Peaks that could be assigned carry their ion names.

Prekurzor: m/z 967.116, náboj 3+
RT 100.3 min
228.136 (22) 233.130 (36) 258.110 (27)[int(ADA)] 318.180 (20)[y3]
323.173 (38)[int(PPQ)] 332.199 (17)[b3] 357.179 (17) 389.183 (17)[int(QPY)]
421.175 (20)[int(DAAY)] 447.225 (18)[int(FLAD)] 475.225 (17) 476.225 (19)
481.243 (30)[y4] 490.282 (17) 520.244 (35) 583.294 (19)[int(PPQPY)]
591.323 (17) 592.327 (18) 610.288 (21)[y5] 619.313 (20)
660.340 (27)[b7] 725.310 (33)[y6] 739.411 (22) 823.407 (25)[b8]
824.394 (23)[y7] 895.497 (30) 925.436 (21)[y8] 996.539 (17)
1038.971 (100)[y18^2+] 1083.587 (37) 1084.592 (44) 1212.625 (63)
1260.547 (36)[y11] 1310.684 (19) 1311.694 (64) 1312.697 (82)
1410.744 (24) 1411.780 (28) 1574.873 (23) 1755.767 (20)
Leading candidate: AFLADAAYPPQPYSFGYDTVDEYGNK (prob. 0.90)
Molecular formula: C135H183N29O43 | Calculated mass: 2898.3025 Da | Matched intensity: 42% | Cleavages seen: 10 of 25 | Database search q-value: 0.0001 | From protein: Cuticle protein, putative (IscW_ISCW016311, B7P5Q6) | Protein's organism: Ixodes scapularis

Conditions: Species listed for the study: Ixodes scapularis and Oryctolagus cuniculus. Conditions of this sample: extract: urea protein extract, trypsin digest. The digest was prepared with trypsin. The measurements were made on Q Exactive HF.